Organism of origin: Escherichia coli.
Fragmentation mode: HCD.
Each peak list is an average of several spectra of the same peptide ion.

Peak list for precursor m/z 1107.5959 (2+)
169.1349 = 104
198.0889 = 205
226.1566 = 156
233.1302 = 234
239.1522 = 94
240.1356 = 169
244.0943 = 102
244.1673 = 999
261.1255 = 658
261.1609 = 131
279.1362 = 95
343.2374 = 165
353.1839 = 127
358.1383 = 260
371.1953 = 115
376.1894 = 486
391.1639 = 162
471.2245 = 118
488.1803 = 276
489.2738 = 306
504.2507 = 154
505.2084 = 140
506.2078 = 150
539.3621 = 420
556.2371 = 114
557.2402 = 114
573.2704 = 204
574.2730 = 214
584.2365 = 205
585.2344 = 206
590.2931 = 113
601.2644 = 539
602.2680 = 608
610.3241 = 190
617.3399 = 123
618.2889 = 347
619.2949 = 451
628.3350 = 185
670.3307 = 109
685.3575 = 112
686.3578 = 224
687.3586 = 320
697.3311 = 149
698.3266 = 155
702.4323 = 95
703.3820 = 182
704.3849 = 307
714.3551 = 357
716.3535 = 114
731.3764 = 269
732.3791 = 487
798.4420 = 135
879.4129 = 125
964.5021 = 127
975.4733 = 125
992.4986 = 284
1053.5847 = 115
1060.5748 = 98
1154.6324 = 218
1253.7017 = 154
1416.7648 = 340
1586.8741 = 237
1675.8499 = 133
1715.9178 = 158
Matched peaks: 244.1673 y2, 343.2374 y3, 539.3621 y5, 1053.5847 y9, 1154.6324 y10, 1253.7017 y11, 1416.7648 y12, 1586.8741 y14, 1715.9178 y15, 371.1953 b3, 628.3350 b5, 685.3575 b6, 798.4420 b7, 1060.5748 b9, 1675.8499 b14, 226.1566 y2-H2O, 353.1839 b3-H2O, 610.3241 b5-H2O
Candidates:
- ELQKEGIYVTGFFYPVVPK, high, 99%
Molecular formula: C108H160N22O28; Explained intensity: 28%; Species: Escherichia coli; Residues the ladder does not order: E1-Q3, G11-Y14, P15-V16, P18-K19